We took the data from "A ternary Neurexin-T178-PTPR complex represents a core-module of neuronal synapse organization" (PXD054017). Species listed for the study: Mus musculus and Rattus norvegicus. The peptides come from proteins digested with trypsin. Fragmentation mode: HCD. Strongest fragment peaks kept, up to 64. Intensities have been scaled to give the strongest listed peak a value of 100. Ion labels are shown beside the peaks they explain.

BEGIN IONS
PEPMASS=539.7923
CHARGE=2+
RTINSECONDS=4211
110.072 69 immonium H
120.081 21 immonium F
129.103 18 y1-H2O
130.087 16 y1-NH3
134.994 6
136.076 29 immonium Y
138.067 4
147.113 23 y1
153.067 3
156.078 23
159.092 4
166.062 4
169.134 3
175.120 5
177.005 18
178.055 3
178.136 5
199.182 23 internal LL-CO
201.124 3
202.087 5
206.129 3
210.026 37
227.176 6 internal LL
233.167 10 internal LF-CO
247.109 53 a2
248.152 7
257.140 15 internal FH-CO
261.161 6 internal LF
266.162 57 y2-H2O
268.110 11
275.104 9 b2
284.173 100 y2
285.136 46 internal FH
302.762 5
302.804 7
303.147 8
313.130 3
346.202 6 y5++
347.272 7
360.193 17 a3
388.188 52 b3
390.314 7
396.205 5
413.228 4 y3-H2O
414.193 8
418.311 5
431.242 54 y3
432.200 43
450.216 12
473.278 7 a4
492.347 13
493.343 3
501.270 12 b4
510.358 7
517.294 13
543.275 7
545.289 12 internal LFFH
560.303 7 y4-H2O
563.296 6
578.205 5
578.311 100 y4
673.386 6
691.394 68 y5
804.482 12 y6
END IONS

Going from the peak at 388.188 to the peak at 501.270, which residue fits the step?
Gap of 113.082 observed, consistent with residue mass 113.084 for leucine or isoleucine (L/I).

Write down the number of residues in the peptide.
It contains 8 residues.

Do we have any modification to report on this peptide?
Yes. On the peptide: cyclisation to pyroglutamate on the N-terminus.

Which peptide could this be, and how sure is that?
[Gln->pyro-Glu]-QYLLFFHK - secure, 99%

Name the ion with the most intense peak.
m/z 578.311 is due to y4, that is, the last 4 residues (FFHK), charge 1+.

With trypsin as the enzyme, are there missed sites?
Missed sites: 0.

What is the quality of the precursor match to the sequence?
The calculated m/z equals 539.7897; accordingly, the error equals +4.9 ppm.